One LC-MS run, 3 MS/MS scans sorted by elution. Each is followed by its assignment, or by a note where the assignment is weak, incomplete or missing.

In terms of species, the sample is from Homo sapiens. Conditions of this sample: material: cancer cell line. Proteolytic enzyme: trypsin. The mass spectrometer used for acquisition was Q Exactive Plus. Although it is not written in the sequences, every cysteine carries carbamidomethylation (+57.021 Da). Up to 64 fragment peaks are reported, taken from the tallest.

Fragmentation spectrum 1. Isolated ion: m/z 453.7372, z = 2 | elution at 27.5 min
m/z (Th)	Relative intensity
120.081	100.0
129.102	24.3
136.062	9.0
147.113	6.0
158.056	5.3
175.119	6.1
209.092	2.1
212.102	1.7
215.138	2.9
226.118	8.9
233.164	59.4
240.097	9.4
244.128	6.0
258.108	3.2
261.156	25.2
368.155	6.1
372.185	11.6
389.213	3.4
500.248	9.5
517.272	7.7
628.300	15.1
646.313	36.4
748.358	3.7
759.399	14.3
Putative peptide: FLEQQNK
How sure: probable, 95%
Other contenders: -
Share of listed intensity explained: 88%
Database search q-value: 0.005
Precursor neutral mass: 905.460 Da
Order taken from the database: none
Assigned peaks:
ion	m/z
Imm-F	120.081
y1-H2O	129.102
y1	147.113
a2	233.164
int(EQ-H2O)	240.097
y2-NH3	244.128
int(EQ)	258.108
b2	261.156
b3-H2O	372.185
y3	389.213
b4-H2O	500.248
y4	517.272
b5-H2O	628.300
b5	646.313
y6	759.399

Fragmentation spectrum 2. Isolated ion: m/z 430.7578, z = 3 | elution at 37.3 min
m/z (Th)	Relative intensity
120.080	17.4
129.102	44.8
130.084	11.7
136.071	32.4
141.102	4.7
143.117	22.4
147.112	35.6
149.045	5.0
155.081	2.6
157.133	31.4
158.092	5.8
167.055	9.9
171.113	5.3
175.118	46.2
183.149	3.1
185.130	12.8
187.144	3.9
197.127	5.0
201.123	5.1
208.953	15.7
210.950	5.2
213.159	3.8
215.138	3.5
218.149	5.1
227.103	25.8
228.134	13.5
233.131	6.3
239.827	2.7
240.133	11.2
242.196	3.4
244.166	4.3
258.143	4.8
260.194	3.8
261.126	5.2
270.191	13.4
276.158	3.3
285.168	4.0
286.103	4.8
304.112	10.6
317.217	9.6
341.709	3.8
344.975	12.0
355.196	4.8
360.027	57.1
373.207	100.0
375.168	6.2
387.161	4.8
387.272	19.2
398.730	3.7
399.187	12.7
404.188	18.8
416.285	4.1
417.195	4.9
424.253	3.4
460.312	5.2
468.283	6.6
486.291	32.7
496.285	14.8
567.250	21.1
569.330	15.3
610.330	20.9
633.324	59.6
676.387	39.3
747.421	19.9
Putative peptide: not identified
Precursor neutral mass: 1289.252 Da

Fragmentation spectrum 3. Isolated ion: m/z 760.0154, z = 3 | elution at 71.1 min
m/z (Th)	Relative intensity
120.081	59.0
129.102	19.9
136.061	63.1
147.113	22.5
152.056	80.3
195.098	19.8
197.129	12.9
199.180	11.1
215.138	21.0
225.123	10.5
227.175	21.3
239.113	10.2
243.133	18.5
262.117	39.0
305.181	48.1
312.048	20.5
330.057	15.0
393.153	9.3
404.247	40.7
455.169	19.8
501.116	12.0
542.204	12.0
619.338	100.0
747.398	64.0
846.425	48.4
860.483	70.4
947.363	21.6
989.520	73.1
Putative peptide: GTSNMS(ph)FEELLELQSQVGTK
How sure: possible, 45%
Other contenders: GTS(ph)NMSFEELLELQSQVGTK [unlikely, 30%]; GT(ph)SNMSFEELLELQSQVGTK [unlikely, 15%]
The site of the modification is ambiguous.
Precursor neutral mass: 2277.024 Da
Assigned peaks (best match):
ion	m/z
Imm-F	120.081
y1-H2O	129.102
y1	147.113
int(LL-CO)	199.180
int(EL-CO)	215.138
int(EL-H2O)	225.123
int(LL)	227.175
int(EL)	243.133
y3	305.181
y4	404.247
y6	619.338
y7	747.398
y8	860.483
y9	989.520